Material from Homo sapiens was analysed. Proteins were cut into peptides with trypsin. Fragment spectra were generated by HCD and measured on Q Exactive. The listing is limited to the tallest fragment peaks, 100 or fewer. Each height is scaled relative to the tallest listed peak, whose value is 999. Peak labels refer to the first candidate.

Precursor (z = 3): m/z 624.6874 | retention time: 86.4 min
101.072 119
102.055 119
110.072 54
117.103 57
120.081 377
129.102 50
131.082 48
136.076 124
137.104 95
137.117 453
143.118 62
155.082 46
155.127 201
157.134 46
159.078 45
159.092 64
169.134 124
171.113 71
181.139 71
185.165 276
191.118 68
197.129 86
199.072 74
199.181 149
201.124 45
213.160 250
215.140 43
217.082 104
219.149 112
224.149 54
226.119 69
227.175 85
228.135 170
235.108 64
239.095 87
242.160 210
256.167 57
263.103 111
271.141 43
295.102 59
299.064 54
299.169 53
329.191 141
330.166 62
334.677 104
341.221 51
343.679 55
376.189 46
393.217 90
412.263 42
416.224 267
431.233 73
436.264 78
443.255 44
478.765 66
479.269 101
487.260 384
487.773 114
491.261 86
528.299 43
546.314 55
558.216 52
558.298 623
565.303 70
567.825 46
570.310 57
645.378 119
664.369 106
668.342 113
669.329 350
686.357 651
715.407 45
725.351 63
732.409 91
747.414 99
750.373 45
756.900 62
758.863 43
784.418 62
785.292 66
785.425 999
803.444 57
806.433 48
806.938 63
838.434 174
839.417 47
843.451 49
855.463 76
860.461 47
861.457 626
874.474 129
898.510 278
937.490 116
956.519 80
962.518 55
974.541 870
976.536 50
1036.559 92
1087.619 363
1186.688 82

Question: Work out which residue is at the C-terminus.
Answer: K = lysine.

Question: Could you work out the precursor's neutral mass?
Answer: Computed: 1871.040 Da. Method: (m/z − 1.00728) × 3.

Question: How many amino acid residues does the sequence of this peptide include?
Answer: Number of residues: 19.

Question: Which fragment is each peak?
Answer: y1 155.127; y2 242.160; y3 329.191; y4 416.224; y5 487.260; y6 558.298; y7 686.357; y7++ 343.679; y8 785.425; y8++ 393.217; y9 898.510; b6 546.314; b7 645.378; b8 732.409; b9 861.457; b9++ 431.233; b10 974.541; b10++ 487.773; b11 1087.619; b12 1186.688; y1-H2O 137.117; y2-H2O 224.149; y6-NH3++ 271.141; y7-H2O 668.342; y7-NH3 669.329; y7-H2O++ 334.677; b6-H2O 528.299; b9-H2O 843.451; b10-H2O++ 478.765; b17-H2O++ 806.938; int. AS-CO 131.082; int. GP 155.082; int. AS 159.078; int. IV-CO 185.165; int. SE-H2O 199.072; int. LI-CO 199.181; int. IV 213.160; int. SE 217.082; int. PAG 226.119; int. LI 227.175; int. VQ 228.135; int. VQA 299.169; int. SEL 330.166; int. IVQ 341.221; Q immonium 101.072; E immonium 102.055

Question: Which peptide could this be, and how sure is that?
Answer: K[+8.0142]PAGPSVSELIVQAASSSK[+8.0142] - confident

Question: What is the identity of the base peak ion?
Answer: m/z 785.425 is y8: the last 8 residues (VQAASSSK), charge 1+.

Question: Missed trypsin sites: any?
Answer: No missed cleavages.